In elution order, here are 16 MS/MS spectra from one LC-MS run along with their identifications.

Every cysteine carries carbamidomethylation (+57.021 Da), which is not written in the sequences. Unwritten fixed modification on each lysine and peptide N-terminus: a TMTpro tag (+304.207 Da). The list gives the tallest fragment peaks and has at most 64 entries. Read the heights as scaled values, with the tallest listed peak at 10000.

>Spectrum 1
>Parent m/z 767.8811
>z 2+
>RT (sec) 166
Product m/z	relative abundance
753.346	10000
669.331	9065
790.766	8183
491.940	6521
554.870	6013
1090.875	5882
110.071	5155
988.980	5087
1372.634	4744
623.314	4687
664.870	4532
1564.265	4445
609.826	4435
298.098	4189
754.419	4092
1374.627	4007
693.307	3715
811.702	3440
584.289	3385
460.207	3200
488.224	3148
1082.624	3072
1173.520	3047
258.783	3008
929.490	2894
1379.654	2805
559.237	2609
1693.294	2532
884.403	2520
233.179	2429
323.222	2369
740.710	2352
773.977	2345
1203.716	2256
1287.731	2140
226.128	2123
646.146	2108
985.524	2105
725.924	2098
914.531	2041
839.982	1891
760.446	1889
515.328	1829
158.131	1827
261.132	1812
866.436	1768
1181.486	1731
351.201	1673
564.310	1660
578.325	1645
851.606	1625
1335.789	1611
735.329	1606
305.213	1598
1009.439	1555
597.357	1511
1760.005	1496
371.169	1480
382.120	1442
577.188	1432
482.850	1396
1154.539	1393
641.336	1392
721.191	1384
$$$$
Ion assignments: 559.237 [y4] | 753.346 [y6] | 1173.520 [y9] | 669.331 [b3] | 735.329 [y6-H2O] | 641.336 [a3] | 110.071 [Imm-H] | 305.213 [cleaved tag]
ID: GFCLPPHCSR, probability 0.90

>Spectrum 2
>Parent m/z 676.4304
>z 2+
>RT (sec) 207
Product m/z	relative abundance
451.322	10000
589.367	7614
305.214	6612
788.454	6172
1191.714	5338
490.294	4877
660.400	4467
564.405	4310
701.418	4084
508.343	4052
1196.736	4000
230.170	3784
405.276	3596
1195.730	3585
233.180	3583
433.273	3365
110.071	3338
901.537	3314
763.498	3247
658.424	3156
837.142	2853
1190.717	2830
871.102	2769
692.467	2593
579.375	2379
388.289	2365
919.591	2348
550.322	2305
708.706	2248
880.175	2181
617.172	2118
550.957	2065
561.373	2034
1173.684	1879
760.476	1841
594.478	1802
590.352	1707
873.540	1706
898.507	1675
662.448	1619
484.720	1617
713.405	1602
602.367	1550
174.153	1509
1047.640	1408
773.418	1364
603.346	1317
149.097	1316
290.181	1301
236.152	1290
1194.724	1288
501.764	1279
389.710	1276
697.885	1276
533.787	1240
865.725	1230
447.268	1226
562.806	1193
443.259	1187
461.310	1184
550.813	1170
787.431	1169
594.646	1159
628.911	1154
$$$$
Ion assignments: 451.322 [y1] | 564.405 [y2] | 692.467 [y3] | 763.498 [y4] | 919.591 [y6] | 433.273 [b1] | 490.294 [b2] | 589.367 [b3] | 660.400 [b4] | 788.454 [b5] | 901.537 [b6] | 405.276 [a1] | 561.373 [a3] | 305.214 [cleaved tag]
ID: QGVAQLK, probability 0.99

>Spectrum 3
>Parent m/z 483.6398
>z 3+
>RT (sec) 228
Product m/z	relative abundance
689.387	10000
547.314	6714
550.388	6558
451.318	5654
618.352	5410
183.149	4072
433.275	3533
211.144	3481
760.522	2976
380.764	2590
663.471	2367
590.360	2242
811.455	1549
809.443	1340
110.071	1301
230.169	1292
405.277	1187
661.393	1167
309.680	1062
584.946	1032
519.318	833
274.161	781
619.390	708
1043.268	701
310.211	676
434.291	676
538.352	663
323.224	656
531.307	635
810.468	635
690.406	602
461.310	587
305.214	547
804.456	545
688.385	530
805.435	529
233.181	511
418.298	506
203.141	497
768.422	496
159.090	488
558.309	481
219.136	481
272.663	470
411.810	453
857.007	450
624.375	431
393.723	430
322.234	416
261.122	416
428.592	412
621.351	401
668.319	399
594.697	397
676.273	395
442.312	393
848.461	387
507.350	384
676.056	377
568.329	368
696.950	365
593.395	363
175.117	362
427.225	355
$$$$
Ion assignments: 451.318 [y1] | 550.388 [y2] | 663.471 [y3] | 760.522 [y4] | 380.764 [y4^2+] | 433.275 [b1] | 547.314 [b2] | 618.352 [b3] | 689.387 [b4] | 434.291 [y1-NH3] | 405.277 [a1] | 519.318 [a2] | 590.360 [a3] | 661.393 [a4] | 183.149 [internal PL-CO] | 211.144 [internal PL] | 310.211 [internal PLV] | 305.214 [cleaved tag]
ID: QNAAPLVK, probability 0.99

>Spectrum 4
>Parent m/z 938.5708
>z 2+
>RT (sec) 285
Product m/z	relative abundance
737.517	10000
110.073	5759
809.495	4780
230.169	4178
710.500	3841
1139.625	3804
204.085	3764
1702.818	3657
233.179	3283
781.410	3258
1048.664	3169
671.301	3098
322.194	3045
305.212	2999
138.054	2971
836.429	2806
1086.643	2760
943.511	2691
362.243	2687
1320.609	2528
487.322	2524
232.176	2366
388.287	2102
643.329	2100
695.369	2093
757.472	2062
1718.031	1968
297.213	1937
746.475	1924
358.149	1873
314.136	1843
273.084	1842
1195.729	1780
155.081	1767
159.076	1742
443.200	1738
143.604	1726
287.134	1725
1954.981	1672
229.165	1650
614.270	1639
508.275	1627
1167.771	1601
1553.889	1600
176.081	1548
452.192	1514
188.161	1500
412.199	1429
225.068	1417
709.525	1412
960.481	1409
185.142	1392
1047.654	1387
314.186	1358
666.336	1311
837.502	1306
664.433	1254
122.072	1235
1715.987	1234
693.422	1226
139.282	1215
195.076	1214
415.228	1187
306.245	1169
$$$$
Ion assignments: 943.511 [y5] | 1139.625 [y7] | 737.517 [b1] | 1048.664 [b4] | 1195.729 [b5] | 709.525 [a1] | 305.212 [cleaved tag]
ID: KPVDFETK, probability 0.95

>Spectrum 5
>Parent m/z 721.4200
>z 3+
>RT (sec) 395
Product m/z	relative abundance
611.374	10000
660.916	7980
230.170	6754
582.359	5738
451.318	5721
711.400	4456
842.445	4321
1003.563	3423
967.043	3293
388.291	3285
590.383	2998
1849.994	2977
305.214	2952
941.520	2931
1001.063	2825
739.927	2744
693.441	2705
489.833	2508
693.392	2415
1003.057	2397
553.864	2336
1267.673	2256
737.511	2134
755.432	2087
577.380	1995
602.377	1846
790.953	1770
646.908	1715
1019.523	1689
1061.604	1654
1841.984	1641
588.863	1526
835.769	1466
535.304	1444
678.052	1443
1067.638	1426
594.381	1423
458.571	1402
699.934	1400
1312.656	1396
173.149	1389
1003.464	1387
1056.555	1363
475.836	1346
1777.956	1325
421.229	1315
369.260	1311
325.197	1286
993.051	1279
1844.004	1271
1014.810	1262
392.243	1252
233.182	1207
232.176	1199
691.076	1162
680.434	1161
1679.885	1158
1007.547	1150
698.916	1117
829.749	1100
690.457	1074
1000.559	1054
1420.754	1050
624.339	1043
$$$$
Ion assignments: 451.318 [y1] | 582.359 [y2] | 711.400 [y3] | 842.445 [y4] | 941.520 [y5] | 1056.555 [y6] | 1312.656 [y8] | 737.511 [b1] | 369.260 [b1^2+] | 489.833 [b3^2+] | 553.864 [b4^2+] | 611.374 [b5^2+] | 660.916 [b6^2+] | 790.953 [b8^2+] | 693.392 [y3-H2O] | 602.377 [b5-H2O^2+] | 305.214 [cleaved tag]
ID: KLQQDVMEMK, probability 0.99

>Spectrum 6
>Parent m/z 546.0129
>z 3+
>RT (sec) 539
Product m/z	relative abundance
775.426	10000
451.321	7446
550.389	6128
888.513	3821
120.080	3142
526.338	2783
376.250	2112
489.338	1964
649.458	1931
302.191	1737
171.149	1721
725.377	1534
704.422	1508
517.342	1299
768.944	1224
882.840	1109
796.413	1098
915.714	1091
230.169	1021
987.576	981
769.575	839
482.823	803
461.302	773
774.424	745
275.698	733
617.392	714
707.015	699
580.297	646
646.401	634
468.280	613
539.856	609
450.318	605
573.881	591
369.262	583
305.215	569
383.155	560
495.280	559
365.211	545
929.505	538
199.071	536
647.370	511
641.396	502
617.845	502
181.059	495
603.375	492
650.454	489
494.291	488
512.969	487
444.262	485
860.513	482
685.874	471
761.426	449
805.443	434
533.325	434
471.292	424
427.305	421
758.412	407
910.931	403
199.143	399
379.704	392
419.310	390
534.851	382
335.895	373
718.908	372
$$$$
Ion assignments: 451.321 [y1] | 550.389 [y2] | 275.698 [y2^2+] | 649.458 [y3] | 517.342 [y7^2+] | 376.250 [b1] | 489.338 [b2] | 603.375 [b3] | 775.426 [b5] | 888.513 [b6] | 987.576 [b7] | 758.412 [b5-NH3] | 860.513 [a6] | 171.149 [internal VV-CO] | 199.143 [internal VV] | 305.215 [cleaved tag]
ID: ALNGDLVVVK, probability 0.99

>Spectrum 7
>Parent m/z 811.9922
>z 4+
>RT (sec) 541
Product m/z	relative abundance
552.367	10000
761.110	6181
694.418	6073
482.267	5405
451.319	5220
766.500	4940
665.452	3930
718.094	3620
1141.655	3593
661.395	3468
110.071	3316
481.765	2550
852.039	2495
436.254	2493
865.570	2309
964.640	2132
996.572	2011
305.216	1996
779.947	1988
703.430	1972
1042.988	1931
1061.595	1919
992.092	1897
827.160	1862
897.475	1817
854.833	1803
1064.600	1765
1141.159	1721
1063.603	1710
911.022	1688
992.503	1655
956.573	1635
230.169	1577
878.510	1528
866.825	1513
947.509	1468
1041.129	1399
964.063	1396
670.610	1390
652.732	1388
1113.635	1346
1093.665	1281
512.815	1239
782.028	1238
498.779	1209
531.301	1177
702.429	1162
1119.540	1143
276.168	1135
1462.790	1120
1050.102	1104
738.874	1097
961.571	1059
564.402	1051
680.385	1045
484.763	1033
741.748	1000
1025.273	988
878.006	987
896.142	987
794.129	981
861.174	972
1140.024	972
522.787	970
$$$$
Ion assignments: 451.319 [y1] | 552.367 [y2] | 665.452 [y3] | 766.500 [y4] | 865.570 [y5] | 964.640 [y6] | 1093.665 [y7] | 512.815 [b4^2+] | 661.395 [b10^3+] | 1041.129 [b11^2+] | 694.418 [b11^3+] | 718.094 [b12^3+] | 1141.159 [b13^2+] | 761.110 [b13^3+] | 794.129 [b14^3+] | 827.160 [b15^3+] | 305.216 [cleaved tag] | 1141.655 [b13^2+ 13C]
ID: KAESPVKEEAVAEVVTITK, probability 0.99

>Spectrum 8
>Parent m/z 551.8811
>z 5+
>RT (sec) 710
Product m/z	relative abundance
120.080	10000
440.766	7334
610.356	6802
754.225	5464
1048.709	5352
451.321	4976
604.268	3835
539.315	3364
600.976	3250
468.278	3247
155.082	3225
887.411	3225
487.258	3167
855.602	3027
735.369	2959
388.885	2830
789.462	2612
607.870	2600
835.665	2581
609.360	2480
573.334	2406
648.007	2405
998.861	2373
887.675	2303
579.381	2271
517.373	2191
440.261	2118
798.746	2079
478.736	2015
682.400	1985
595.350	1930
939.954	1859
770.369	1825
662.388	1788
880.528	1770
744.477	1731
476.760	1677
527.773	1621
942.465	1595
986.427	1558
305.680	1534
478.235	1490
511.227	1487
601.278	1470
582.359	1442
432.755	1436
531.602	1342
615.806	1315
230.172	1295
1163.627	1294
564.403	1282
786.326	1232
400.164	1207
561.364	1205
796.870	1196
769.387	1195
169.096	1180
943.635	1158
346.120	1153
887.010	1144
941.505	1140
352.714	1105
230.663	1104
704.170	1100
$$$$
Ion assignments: 451.321 [y1] | 579.381 [y2] | 880.528 [y5] | 440.766 [y5^2+] | 468.278 [b1] | 539.315 [b2] | 610.356 [b3] | 770.369 [b4] | 582.359 [a3] | 346.120 [internal ACN] | 120.080 [Imm-F]
ID: YAACNAVGQMATDFAPGFQK, probability 0.90

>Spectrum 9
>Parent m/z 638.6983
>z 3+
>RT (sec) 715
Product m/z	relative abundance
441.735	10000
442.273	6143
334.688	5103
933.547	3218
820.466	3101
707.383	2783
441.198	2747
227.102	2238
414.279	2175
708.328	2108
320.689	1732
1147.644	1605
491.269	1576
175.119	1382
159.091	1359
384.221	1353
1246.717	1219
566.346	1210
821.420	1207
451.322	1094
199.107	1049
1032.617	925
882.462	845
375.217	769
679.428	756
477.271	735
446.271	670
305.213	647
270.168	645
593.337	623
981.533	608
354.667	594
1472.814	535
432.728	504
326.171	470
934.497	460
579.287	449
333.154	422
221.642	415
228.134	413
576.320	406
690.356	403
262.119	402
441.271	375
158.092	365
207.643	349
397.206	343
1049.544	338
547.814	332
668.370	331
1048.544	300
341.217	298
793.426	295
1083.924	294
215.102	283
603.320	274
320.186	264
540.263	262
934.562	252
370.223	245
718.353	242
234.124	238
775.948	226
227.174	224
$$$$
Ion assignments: 175.119 [y1] | 446.271 [y4] | 593.337 [y5] | 707.383 [y6] | 820.466 [y7] | 933.547 [y8] | 1032.617 [y9] | 1147.644 [y10] | 1246.717 [y11] | 1472.814 [y13] | 442.273 [b1] | 221.642 [b1^2+] | 270.168 [b2^2+] | 668.370 [b3] | 334.688 [b3^2+] | 384.221 [b4^2+] | 882.462 [b5] | 441.735 [b5^2+] | 981.533 [b6] | 491.269 [b6^2+] | 547.814 [b7^2+] | 158.092 [y1-NH3] | 690.356 [y6-NH3] | 375.217 [b4-H2O^2+] | 432.728 [b5-H2O^2+] | 414.279 [a1] | 199.107 [internal PE-CO] | 215.102 [internal VD] | 227.102 [internal PE] | 227.174 [internal LI] | 228.134 [internal IN] | 234.124 [internal NF-CO] | 262.119 [internal NF] | 326.171 [internal PEV] | 333.154 [internal NFA] | 341.217 [internal LIN] | 441.198 [internal PEVD] | 441.271 [internal DVLI] | 540.263 [internal PEVDV] | 305.213 [cleaved tag]
ID: HPEVDVLINFASLR, probability 0.99
Another precursor seems to contribute: CNEIINWLDK/3 at m/z 638.35, with 451.322 [y1] | 566.346 [y2] | 579.287 [b2] | 679.428 [y3] | 708.328 [b3] | 934.497 [b5] | 1048.544 [b6]

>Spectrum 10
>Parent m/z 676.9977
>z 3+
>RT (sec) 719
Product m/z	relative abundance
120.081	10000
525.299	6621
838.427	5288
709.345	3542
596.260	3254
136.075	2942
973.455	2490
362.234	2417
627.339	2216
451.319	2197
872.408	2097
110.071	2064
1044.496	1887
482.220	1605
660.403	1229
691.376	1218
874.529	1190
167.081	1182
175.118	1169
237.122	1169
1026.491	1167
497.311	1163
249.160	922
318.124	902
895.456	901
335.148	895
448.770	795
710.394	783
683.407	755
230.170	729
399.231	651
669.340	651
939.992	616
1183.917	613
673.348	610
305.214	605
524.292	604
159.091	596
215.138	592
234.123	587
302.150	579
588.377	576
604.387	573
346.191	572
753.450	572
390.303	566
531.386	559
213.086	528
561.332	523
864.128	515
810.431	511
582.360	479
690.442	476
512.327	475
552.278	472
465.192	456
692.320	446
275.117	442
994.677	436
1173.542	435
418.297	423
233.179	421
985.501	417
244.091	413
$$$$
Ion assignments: 175.118 [y1] | 335.148 [y2] | 482.220 [y3] | 596.260 [y4] | 709.345 [y5] | 872.408 [y6] | 973.455 [y7] | 1044.496 [y8] | 362.234 [b1] | 525.299 [b2] | 838.427 [b5] | 985.501 [b6] | 318.124 [y2-NH3] | 465.192 [y3-NH3] | 692.320 [y5-NH3] | 1026.491 [y8-H2O] | 1173.542 [y9-H2O] | 691.376 [b4-H2O] | 497.311 [a2] | 810.431 [a5] | 120.081 [Imm-F] | 136.075 [Imm-Y] | 305.214 [cleaved tag]
ID: GYPSEFATYLNFCR, probability 0.99

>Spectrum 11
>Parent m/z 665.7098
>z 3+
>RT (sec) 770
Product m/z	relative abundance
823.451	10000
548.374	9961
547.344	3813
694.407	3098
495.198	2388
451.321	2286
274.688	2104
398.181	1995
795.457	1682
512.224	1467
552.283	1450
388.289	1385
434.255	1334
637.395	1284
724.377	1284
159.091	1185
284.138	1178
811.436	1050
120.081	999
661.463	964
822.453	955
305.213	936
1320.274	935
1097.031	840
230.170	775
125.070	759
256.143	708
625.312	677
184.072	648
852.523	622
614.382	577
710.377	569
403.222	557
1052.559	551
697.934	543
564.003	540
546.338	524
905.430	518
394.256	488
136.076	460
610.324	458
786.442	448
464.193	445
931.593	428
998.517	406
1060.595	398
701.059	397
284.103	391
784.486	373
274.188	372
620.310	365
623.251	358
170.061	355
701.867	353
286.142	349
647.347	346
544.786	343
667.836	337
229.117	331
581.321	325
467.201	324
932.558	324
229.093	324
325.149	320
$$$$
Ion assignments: 451.321 [y1] | 548.374 [y2] | 274.688 [y2^2+] | 661.463 [y3] | 434.255 [b1] | 547.344 [b2] | 694.407 [b3] | 823.451 [b4] | 795.457 [a4] | 229.093 [internal NN] | 256.143 [internal PW-CO] | 284.138 [internal PW] | 398.181 [internal PWN] | 512.224 [internal PWNN] | 625.312 [internal PWNNL] | 120.081 [Imm-F] | 159.091 [Imm-W] | 305.213 [cleaved tag]
ID: ELFEPWNNLPK, probability 0.99

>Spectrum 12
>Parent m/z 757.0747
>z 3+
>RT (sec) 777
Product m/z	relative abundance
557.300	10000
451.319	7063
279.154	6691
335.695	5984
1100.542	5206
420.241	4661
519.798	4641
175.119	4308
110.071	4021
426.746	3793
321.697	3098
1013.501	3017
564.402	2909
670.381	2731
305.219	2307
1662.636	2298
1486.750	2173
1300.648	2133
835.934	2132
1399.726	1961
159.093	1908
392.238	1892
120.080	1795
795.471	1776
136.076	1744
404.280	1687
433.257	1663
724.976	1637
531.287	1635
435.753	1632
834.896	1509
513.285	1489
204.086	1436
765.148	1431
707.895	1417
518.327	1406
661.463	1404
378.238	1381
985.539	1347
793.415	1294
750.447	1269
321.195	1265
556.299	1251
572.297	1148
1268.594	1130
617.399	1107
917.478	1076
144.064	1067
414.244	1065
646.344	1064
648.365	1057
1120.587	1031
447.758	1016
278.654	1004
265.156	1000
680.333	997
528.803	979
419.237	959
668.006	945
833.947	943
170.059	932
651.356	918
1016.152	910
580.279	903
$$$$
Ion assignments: 175.119 [y1] | 680.333 [y5] | 793.415 [y6] | 1013.501 [y8] | 1100.542 [y9] | 1300.648 [y11] | 1399.726 [y12] | 1486.750 [y13] | 420.241 [b1] | 557.300 [b2] | 279.154 [b2^2+] | 670.381 [b3] | 335.695 [b3^2+] | 392.238 [b4^2+] | 435.753 [b5^2+] | 528.803 [b7^2+] | 426.746 [b5-H2O^2+] | 519.798 [b7-H2O^2+] | 648.365 [b10-H2O^2+] | 110.071 [Imm-H] | 136.076 [Imm-Y]
ID: DHLLSVSLSGYINYLDR, probability 0.99

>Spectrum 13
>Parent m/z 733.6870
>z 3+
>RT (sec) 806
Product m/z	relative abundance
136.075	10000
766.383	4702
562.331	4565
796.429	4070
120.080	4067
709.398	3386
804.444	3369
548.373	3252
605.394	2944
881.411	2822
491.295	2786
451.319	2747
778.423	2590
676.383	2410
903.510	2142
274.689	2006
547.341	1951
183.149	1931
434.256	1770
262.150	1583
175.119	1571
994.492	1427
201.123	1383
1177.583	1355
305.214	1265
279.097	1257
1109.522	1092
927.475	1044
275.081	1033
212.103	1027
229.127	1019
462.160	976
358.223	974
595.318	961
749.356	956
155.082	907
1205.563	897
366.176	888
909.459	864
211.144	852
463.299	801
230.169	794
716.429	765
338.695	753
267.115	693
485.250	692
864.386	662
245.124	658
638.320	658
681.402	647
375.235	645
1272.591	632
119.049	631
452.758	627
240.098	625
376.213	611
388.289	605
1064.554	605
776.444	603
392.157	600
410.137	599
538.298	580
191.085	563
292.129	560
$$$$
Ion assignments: 175.119 [y1] | 262.150 [y2] | 375.235 [y3] | 538.298 [y4] | 595.318 [y5] | 766.383 [y7] | 881.411 [y8] | 994.492 [y9] | 1109.522 [y10] | 1272.591 [y11] | 491.295 [b1] | 562.331 [b2] | 709.398 [b3] | 796.429 [b4] | 927.475 [b5] | 1205.563 [b7] | 245.124 [y2-NH3] | 749.356 [y7-NH3] | 864.386 [y8-NH3] | 778.423 [b4-H2O] | 909.459 [b5-H2O] | 463.299 [a1] | 681.402 [a3] | 201.123 [internal IS] | 279.097 [internal YD] | 392.157 [internal GNGY] | 410.137 [internal MYD] | 120.080 [Imm-F] | 136.075 [Imm-Y] | 305.214 [cleaved tag]
ID: WAFSMYDLDGNGYISR, probability 0.99

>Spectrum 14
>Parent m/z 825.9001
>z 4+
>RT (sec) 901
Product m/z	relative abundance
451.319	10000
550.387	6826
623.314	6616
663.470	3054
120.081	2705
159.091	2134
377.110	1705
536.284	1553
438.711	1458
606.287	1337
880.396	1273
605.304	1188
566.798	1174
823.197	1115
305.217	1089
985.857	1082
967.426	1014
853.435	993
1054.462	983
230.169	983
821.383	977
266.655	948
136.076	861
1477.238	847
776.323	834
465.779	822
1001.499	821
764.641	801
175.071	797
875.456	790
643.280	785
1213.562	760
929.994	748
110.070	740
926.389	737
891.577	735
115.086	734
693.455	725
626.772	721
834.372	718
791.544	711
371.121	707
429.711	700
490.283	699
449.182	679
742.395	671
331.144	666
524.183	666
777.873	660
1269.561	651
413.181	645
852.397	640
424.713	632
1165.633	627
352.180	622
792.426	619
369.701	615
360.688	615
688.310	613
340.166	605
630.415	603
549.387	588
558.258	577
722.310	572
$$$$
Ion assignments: 451.319 [y1] | 550.387 [y2] | 663.470 [y3] | 891.577 [y5] | 536.284 [b2] | 623.314 [b3] | 880.396 [b5] | 967.426 [b6] | 1054.462 [b7] | 1269.561 [b9] | 605.304 [b3-H2O] | 852.397 [a5] | 175.071 [internal SS] | 331.144 [internal GIC] | 377.110 [internal CTD] | 449.182 [internal DFW] | 524.183 [internal CTDF] | 120.081 [Imm-F] | 159.091 [Imm-W]
ID: ACSPCSSQSSSSGICTDFWDLLVK, probability 0.90

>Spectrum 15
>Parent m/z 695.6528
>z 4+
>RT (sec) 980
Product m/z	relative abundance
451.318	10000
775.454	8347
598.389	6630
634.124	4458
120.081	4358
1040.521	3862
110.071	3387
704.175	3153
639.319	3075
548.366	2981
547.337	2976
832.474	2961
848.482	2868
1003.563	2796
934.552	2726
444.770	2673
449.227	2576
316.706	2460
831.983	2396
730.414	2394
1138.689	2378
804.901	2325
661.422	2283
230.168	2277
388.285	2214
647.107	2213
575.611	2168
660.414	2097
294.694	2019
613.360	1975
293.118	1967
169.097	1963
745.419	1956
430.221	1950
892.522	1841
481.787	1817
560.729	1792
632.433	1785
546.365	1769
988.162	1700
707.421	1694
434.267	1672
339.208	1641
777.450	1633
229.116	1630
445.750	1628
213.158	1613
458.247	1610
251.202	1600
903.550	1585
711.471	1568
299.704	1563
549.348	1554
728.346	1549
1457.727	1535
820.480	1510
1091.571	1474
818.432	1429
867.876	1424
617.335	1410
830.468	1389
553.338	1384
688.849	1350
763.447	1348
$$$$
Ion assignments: 451.318 [y1] | 598.389 [y2] | 299.704 [y2^2+] | 711.471 [y3] | 832.474 [y8^2+] | 660.414 [b3] | 775.454 [b4] | 1003.563 [b6] | 632.433 [a3] | 661.422 [internal LDK] | 120.081 [Imm-F]
ID: ILEDLDLDKFEELFK, probability 0.98

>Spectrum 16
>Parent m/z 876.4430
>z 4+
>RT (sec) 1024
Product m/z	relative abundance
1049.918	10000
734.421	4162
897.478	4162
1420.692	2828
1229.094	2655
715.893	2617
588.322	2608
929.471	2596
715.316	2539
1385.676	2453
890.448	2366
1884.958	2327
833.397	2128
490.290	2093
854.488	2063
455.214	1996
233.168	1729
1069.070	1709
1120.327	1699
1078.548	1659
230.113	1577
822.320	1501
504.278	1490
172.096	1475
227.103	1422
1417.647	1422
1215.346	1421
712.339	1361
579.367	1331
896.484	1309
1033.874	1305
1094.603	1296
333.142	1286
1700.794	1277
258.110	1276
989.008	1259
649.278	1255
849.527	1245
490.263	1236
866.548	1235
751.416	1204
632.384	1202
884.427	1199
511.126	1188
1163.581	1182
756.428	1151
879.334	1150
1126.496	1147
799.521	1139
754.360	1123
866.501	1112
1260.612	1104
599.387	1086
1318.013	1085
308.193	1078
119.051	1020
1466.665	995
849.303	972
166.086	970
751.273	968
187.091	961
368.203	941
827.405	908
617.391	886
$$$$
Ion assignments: 504.278 [y4] | 1163.581 [y10] | 1260.612 [y11] | 754.360 [y13^2+] | 884.427 [y15^2+] | 490.290 [b2] | 734.421 [b4] | 897.478 [b5] | 989.008 [y17-NH3^2+]
ID: GQMIYLPEADSILFLCSPSVMNLDDLTR, probability 0.90

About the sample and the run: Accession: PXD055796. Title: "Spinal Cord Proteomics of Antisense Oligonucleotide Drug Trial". Species sampled: Homo sapiens. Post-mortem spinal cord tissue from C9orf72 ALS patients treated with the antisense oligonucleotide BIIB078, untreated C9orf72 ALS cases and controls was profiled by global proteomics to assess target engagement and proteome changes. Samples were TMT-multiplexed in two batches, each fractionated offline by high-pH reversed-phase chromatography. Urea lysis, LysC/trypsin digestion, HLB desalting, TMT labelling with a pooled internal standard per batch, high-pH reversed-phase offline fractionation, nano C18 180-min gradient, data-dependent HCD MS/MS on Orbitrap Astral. The sample: run type: fraction series; material: spinal cord tissue; extract: high-pH reversed-phase peptide fraction; fraction: 06. Proteolysis was carried out with trypsin. The measurements used Orbitrap Astral as the mass spectrometer and HCD for fragmentation.